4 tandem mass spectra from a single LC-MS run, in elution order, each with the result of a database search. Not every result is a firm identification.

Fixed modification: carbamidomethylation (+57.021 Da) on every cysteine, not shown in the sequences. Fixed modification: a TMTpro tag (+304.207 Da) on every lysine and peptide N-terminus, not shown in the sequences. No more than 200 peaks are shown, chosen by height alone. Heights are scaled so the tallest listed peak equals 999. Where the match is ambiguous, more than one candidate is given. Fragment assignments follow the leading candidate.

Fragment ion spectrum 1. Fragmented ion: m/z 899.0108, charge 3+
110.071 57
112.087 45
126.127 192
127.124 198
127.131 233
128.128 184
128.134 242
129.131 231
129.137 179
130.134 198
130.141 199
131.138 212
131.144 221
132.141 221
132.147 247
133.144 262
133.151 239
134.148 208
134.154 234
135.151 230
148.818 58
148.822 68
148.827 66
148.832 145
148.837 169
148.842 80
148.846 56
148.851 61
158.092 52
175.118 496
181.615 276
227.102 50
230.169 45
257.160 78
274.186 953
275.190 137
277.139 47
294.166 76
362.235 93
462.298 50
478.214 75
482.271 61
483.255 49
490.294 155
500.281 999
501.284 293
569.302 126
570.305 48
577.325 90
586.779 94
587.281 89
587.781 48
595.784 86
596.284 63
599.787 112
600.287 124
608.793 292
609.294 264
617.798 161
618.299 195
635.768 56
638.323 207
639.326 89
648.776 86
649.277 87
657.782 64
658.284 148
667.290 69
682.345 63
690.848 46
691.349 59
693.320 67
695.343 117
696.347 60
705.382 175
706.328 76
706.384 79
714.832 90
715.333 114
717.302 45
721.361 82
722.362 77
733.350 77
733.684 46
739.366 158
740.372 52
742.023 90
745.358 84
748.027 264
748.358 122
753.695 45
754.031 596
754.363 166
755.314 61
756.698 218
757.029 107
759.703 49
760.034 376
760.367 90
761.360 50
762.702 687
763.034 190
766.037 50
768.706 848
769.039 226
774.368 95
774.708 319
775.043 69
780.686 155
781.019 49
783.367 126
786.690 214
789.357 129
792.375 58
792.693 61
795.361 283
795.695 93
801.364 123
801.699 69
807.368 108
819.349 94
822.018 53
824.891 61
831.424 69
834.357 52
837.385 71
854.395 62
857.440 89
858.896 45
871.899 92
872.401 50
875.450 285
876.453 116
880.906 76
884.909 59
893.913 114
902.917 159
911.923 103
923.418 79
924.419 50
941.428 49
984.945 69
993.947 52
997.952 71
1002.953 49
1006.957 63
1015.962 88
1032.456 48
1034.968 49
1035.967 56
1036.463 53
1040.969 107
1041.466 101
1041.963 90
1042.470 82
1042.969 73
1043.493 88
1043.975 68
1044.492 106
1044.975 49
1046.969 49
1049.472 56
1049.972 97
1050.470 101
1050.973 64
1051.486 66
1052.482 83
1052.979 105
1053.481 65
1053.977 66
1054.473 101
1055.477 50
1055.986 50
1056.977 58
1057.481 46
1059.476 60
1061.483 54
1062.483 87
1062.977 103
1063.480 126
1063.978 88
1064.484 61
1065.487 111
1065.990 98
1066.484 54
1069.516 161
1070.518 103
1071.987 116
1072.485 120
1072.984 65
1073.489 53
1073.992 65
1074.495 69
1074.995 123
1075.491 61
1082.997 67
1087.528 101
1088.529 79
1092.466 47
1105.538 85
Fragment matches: 110.071 [Imm-H] | 112.087 [Imm-R-NH3] | 126.127 [reporter ion] | 127.124 [reporter ion] | 127.131 [reporter ion] | 128.128 [reporter ion] | 128.134 [reporter ion] | 129.131 [reporter ion] | 129.137 [reporter ion] | 130.134 [reporter ion] | 130.141 [reporter ion] | 131.138 [reporter ion] | 131.144 [reporter ion] | 132.141 [reporter ion] | 132.147 [reporter ion] | 133.144 [reporter ion] | 133.151 [reporter ion] | 134.148 [reporter ion] | 134.154 [reporter ion] | 135.151 [reporter ion] | 158.092 [y1-NH3] | 175.118 [y1] | 257.160 [y2-NH3] | 274.186 [y2] | 275.190 [y2 isotope] | 362.235 [b1] | 462.298 [a2] | 482.271 [y4-H2O] | 483.255 [y4-NH3] | 490.294 [b2] | 500.281 [y4] | 501.284 [y4 isotope] | 569.302 [y5-H3PO4] | 570.305 [y5-H3PO4 isotope] | 577.325 [b3] | 690.848 [b10-H2O 2+] | 691.349 [b10-H2O 2+ isotope] | 705.382 [b4] | 706.384 [b4 isotope] | 875.450 [b6-H2O] | 876.453 [b6-H2O isotope] | 1087.528 [b8-H2O] | 1088.529 [b8-H2O isotope] | 1105.538 [b8]
ID: GQSQTSPDHRS[Phospho]DT[Phospho]S[Phospho]S[Phospho]PEVR
Est. probability: 0.40
Runners-up: GQSQTS[Phospho]PDHRS[Phospho]DTS[Phospho]S[Phospho]PEVR (0.20); GQSQT[Phospho]SPDHRS[Phospho]DTS[Phospho]S[Phospho]PEVR (0.10); GQSQTS[Phospho]PDHRSDT[Phospho]S[Phospho]S[Phospho]PEVR (0.10); something unlisted (0.20)
From protein: Serine/arginine repetitive matrix protein 2 (SRRM2, Q9UQ35)

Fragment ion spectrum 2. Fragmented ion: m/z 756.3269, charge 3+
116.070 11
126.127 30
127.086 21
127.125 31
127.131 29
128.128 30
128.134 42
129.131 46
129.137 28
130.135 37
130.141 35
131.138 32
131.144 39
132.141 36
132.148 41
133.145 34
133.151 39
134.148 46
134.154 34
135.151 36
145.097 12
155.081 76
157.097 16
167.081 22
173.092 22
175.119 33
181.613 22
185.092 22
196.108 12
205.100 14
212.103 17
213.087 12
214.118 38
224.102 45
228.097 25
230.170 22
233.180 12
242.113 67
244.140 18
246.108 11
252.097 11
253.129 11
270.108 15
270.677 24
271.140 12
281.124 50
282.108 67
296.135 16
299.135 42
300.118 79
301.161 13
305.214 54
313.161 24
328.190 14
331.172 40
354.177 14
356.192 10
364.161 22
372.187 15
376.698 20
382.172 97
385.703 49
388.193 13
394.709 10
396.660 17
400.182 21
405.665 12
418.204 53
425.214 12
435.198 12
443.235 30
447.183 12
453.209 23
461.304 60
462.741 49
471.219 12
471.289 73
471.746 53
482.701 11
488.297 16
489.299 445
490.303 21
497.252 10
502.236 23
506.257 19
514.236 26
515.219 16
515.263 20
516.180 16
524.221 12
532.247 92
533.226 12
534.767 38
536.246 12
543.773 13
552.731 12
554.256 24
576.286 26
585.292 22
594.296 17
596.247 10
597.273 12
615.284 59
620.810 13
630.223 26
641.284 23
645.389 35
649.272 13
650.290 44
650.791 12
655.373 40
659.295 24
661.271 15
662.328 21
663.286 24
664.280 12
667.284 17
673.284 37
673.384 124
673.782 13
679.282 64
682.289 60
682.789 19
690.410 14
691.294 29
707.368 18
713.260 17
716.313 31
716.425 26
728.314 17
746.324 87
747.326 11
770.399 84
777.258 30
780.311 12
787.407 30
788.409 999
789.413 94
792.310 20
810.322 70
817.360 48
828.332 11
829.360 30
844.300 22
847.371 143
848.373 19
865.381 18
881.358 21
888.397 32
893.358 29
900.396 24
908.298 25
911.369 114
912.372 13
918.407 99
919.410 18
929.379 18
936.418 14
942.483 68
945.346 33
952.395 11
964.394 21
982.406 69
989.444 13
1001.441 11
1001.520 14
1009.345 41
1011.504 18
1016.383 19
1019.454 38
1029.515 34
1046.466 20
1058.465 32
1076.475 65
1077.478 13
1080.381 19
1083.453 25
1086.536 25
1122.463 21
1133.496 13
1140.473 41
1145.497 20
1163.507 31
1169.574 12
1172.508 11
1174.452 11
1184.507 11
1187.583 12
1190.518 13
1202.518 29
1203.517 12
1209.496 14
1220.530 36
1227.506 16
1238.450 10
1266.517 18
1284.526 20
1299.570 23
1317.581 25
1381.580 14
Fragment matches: 126.127 [reporter ion] | 127.086 [int PG-CO] | 127.125 [reporter ion] | 127.131 [reporter ion] | 128.128 [reporter ion] | 128.134 [reporter ion] | 129.131 [reporter ion] | 129.137 [reporter ion] | 130.135 [reporter ion] | 130.141 [reporter ion] | 131.138 [reporter ion] | 131.144 [reporter ion] | 132.141 [reporter ion] | 132.148 [reporter ion] | 133.145 [reporter ion] | 133.151 [reporter ion] | 134.148 [reporter ion] | 134.154 [reporter ion] | 135.151 [reporter ion] | 145.097 [int TA-CO] | 155.081 [int PG] | 157.097 [int SP-CO] | 167.081 [int SP-H2O] | 173.092 [int TA] | 175.119 [y1] | 185.092 [int SP] | 213.087 [int DP] | 224.102 [int PGS-H2O] | 228.097 [int SGT-H2O] | 242.113 [int PGS] | 244.140 [y2-H2O] | 246.108 [int SGT] | 270.108 [int DPG] | 282.108 [int PSD-H2O] | 299.135 [int PGSG] | 300.118 [int PSD] | 305.214 [whole tag] | 331.172 [y3-H3PO4] | 400.182 [int PGSGT] | 405.665 [y7-H3PO4 2+] | 418.204 [y4-H3PO4] | 461.304 [a2] | 471.219 [int PGSGTA] | 471.289 [b2-H2O] | 489.299 [b2] | 490.303 [b2 isotope] | 516.180 [y4] | 532.247 [y5-H3PO4] | 630.223 [y5] | 645.389 [a4] | 655.373 [b4-H2O] | 673.384 [b4] | 679.282 [y6-H3PO4] | 691.294 [y14-H3PO4 2+] | 713.260 [y6-CH4SO] | 770.399 [b5-H2O] | 777.258 [y6] | 788.409 [b5] | 789.413 [b5 isotope] | 810.322 [y7-H3PO4] | 844.300 [y7-CH4SO] | 908.298 [y7] | 911.369 [y8-H3PO4] | 912.372 [y8-H3PO4 isotope] | 942.483 [b7] | 945.346 [y8-CH4SO] | 982.406 [y9-H3PO4] | 1001.520 [a8] | 1009.345 [y8] | 1011.504 [b8-H2O] | 1016.383 [y9-CH4SO] | 1029.515 [b8] | 1080.381 [y9] | 1083.453 [y10-H3PO4] | 1086.536 [b9] | 1140.473 [y11-H3PO4] | 1169.574 [b10-H2O] | 1174.452 [y11-CH4SO] | 1187.583 [b10] | 1227.506 [y12-H3PO4] | 1238.450 [y11] | 1284.526 [y13-H3PO4] | 1381.580 [y14-H3PO4]
ID: PSPSDPGSGTATMM[Oxidation]NSS[Phospho]SR
Est. probability: 0.50
Runners-up: PSPSDPGSGTATMM[Oxidation]NSSS[Phospho]R (0.40); PSPSDPGSGTATMM[Oxidation]NS[Phospho]SSR (0.05)
From protein: Transport and Golgi organization protein 1 homolog (MIA3, Q5JRA6)

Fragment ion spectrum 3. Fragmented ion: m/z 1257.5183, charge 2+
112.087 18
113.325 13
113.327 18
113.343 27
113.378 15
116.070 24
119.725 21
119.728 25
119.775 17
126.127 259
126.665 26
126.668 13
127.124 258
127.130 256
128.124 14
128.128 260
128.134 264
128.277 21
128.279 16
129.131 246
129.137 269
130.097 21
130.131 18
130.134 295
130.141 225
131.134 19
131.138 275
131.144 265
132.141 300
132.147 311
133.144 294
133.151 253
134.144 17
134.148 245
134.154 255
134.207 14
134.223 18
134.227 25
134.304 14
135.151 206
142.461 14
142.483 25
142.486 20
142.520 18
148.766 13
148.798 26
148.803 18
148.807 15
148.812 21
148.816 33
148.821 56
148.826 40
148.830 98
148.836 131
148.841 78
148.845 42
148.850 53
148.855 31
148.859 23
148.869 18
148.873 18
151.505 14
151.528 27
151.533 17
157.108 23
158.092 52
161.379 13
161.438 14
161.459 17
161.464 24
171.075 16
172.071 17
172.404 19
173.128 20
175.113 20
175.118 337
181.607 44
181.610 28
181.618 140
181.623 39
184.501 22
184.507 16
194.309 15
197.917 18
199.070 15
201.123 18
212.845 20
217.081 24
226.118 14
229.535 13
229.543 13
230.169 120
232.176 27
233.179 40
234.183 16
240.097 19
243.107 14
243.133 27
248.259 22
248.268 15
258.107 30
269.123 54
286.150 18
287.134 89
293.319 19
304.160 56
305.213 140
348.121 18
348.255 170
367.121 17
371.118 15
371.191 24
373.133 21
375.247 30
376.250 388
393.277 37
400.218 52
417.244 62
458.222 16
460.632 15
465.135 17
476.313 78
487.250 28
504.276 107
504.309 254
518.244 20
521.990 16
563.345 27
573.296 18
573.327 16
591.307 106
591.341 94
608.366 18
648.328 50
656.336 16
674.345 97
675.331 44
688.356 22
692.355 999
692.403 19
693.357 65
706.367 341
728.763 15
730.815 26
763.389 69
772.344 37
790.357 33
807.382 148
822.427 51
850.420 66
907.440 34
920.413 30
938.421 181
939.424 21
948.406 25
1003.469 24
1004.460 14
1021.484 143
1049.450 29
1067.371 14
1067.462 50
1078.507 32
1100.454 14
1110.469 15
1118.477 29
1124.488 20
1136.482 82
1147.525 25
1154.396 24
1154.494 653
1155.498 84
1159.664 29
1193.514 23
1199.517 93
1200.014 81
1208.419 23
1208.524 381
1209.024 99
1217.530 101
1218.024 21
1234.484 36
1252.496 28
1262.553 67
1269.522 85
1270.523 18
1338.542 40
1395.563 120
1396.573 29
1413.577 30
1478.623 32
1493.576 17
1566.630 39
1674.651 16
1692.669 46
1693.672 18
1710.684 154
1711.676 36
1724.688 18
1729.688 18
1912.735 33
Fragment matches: 112.087 [Imm-R-NH3] | 126.127 [reporter ion] | 127.124 [reporter ion] | 127.130 [reporter ion] | 128.124 [reporter ion] | 128.128 [reporter ion] | 128.134 [reporter ion] | 129.131 [reporter ion] | 129.137 [reporter ion] | 130.131 [reporter ion] | 130.134 [reporter ion] | 130.141 [reporter ion] | 131.134 [reporter ion] | 131.138 [reporter ion] | 131.144 [reporter ion] | 132.141 [reporter ion] | 132.147 [reporter ion] | 133.144 [reporter ion] | 133.151 [reporter ion] | 134.144 [reporter ion] | 134.148 [reporter ion] | 134.154 [reporter ion] | 135.151 [reporter ion] | 157.108 [y1-H2O] | 158.092 [y1-NH3] | 172.071 [int GN] | 173.128 [int SL-CO] | 175.118 [y1] | 199.070 [int SE-H2O] | 201.123 [int SL] | 217.081 [int SE] | 243.133 [int LE] | 286.150 [y2-H2O] | 287.134 [y2-NH3] | 304.160 [y2] | 305.213 [whole tag] | 348.121 [int SEM] | 348.255 [a1] | 376.250 [b1] | 400.218 [y3-NH3] | 417.244 [y3] | 476.313 [a2] | 487.250 [y4-NH3] | 504.276 [y4] | 504.309 [b2] | 563.345 [a3] | 573.296 [y5-H2O] | 573.327 [b3-H2O] | 591.307 [y5] | 591.341 [b3] | 674.345 [y6-H2O] | 675.331 [y6-NH3] | 688.356 [b4-H2O] | 692.355 [y6] | 693.357 [y6 isotope] | 706.367 [b4] | 763.389 [b5] | 790.357 [y7-NH3] | 807.382 [y7] | 920.413 [y8-H2O] | 938.421 [y8] | 939.424 [y8 isotope] | 1003.469 [b8-H3PO4] | 1049.450 [y9-H2O] | 1067.462 [y9] | 1136.482 [y10-H2O] | 1147.525 [b10-H3PO4] | 1154.494 [y10] | 1155.498 [y10 isotope] | 1208.524 [p-H3PO4 2+] | 1209.024 [p-H3PO4 2+ isotope] | 1252.496 [y11-NH3] | 1262.553 [b11-H3PO4] | 1269.522 [y11] | 1270.523 [y11 isotope] | 1338.542 [y12-H2O] | 1395.563 [y13-H2O] | 1396.573 [y13-H2O isotope] | 1413.577 [y13] | 1478.623 [b13-H3PO4] | 1566.630 [y15-H2O] | 1710.684 [y17-H3PO4] | 1711.676 [y17-H3PO4 isotope] | 1724.688 [b15-H3PO4] | 1912.735 [y19-H3PO4]
ID: AQSN[Deamidated]GS[Phospho]GNGSDSEMDTSSLER
Est. probability: 0.90
Chemical formula: C87[13C]7H154N27[15N]2O47PS
From protein: Rho GTPase-activating protein 35 (ARHGAP35, Q9NRY4)

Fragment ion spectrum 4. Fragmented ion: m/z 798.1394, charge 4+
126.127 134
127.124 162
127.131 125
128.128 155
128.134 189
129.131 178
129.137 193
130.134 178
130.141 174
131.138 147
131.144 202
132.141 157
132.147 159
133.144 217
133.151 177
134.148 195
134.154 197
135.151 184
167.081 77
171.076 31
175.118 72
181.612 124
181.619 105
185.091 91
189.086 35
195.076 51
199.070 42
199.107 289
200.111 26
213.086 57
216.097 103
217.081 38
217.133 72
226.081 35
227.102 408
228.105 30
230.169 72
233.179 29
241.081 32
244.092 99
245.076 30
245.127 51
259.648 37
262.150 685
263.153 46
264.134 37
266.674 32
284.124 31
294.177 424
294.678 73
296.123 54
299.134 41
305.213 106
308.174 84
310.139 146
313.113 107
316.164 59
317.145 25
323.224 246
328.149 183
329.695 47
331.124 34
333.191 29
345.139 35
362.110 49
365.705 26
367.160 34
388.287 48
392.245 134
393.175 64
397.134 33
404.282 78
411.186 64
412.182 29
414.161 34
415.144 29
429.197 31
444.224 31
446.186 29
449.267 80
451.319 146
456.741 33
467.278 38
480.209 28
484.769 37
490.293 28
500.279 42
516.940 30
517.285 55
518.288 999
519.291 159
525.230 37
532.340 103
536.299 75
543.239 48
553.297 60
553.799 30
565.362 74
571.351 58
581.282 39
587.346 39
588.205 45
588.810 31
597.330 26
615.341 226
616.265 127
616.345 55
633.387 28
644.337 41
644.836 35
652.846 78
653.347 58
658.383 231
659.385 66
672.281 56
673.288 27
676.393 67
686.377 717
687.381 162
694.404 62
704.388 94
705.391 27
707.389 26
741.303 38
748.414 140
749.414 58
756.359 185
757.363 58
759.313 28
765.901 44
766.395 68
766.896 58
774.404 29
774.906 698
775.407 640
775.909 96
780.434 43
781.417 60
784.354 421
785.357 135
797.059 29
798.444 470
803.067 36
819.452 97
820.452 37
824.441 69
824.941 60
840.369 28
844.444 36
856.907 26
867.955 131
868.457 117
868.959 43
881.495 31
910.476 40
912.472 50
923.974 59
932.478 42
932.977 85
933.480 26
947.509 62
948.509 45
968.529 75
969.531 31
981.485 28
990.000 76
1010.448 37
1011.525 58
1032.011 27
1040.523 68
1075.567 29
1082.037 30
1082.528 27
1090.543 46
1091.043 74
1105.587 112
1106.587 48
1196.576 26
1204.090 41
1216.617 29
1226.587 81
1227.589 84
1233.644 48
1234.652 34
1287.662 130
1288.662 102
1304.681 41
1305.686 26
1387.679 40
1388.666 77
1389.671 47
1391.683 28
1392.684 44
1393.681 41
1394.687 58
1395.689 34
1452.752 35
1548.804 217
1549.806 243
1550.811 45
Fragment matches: 126.127 [reporter ion] | 127.124 [reporter ion] | 127.131 [reporter ion] | 128.128 [reporter ion] | 128.134 [reporter ion] | 129.131 [reporter ion] | 129.137 [reporter ion] | 130.134 [reporter ion] | 130.141 [reporter ion] | 131.138 [reporter ion] | 131.144 [reporter ion] | 132.141 [reporter ion] | 132.147 [reporter ion] | 133.144 [reporter ion] | 133.151 [reporter ion] | 134.148 [reporter ion] | 134.154 [reporter ion] | 135.151 [reporter ion] | 305.213 [whole tag] | 404.282 [b1] | 451.319 [y1] | 532.340 [b2] | 565.362 [y2] | 633.387 [b3] | 676.393 [y3-H2O] | 694.404 [y3] | 748.414 [b4] | 749.414 [b4 isotope] | 819.452 [b5] | 820.452 [b5 isotope] | 910.476 [y5] | 947.509 [b6] | 948.509 [b6 isotope] | 1011.525 [y6] | 1075.567 [b7]
ID: VQTDAQQTSQS[Phospho]PPSPELTSEENK
Est. probability: 0.35
Runners-up: VQTDAQQTSQSPPS[Phospho]PELTSEENK (0.20); VQTDAQQTS[Phospho]QSPPSPELTSEENK (0.15); VQTDAQQT[Phospho]SQSPPSPELTSEENK (0.15)
From protein: Heat shock protein 105 kDa (HSPH1, Q92598)

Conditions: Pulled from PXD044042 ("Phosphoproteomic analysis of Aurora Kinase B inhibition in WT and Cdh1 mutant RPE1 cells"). The sample material stems from Homo sapiens. Digestion enzyme: trypsin. Fragment spectra were generated by HCD and measured on Orbitrap Eclipse.